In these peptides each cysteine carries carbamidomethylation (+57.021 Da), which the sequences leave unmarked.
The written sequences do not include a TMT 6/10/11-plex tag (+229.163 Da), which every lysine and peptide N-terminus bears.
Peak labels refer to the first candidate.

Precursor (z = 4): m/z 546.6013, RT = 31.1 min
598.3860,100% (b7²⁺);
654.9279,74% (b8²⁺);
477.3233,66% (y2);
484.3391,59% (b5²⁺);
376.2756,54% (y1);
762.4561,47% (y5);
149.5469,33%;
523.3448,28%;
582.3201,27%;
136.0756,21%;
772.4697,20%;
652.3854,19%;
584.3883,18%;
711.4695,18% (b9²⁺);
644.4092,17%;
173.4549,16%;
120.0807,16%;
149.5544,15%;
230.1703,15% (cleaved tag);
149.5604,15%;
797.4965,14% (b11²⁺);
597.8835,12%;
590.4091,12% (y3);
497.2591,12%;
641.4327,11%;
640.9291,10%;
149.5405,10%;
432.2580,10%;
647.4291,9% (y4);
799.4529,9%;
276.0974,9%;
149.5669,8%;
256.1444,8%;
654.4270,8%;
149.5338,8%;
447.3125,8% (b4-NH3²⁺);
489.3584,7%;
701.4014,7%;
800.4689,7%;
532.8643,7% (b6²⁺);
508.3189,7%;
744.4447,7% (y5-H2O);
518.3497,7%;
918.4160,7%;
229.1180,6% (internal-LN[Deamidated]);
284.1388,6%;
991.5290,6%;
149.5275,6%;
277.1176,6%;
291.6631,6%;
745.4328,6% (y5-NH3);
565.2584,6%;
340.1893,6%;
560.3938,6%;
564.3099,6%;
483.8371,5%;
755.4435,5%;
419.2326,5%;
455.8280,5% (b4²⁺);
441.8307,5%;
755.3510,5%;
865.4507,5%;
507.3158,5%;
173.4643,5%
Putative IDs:
  IKPLGPMLLN[Deamidated]GLTK, confident
Mods: deamidation on N10 | Formula: C93[13C]12H182N19[15N]3O24S | Calculated monoisotopic mass: 2182.3732 Da | Explained intensity: 50% | Precursor neutral mass: 2182.376 Da | Order not fixed by the main ion series: I1-L4

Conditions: This sample is of Homo sapiens origin. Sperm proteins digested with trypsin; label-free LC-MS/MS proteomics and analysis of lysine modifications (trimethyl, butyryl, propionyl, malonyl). Digestion protease: trypsin. Mass spectrometer Orbitrap Fusion, fragmentation HCD.